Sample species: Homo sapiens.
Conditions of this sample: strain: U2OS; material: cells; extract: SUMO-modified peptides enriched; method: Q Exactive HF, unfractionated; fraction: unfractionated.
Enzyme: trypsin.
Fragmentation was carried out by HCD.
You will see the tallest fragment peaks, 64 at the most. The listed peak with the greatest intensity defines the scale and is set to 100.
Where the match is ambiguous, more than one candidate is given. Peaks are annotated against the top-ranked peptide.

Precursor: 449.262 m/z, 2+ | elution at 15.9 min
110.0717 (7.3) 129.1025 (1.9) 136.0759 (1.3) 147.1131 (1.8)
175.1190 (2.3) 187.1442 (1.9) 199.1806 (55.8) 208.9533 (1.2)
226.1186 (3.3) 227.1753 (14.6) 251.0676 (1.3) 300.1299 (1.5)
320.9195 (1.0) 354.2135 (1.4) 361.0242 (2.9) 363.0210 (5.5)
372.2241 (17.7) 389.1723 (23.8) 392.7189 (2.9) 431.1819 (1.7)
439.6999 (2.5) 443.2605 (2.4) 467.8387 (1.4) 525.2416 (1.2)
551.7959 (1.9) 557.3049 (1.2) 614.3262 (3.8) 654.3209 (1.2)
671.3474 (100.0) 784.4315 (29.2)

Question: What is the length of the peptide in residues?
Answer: Length: 9 residues.

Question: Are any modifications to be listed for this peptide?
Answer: None to report.

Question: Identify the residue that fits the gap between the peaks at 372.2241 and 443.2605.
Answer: Gap 71.0364: alanine (A), residue mass 71.0371.

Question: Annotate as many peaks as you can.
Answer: {"y1": 147.11, "y3": 372.22, "y4": 443.26, "y5": 557.30, "y6": 614.33, "y7": 671.35, "y8": 784.43, "y8 2+": 392.72, "b2": 227.18, "y1-H2O": 129.10, "y3-H2O": 354.21, "y7-NH3": 654.32, "a2": 199.18, "internal PQ": 226.12, "internal GGNA": 300.13}

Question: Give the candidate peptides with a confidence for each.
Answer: ILGGNAPQK, 0.99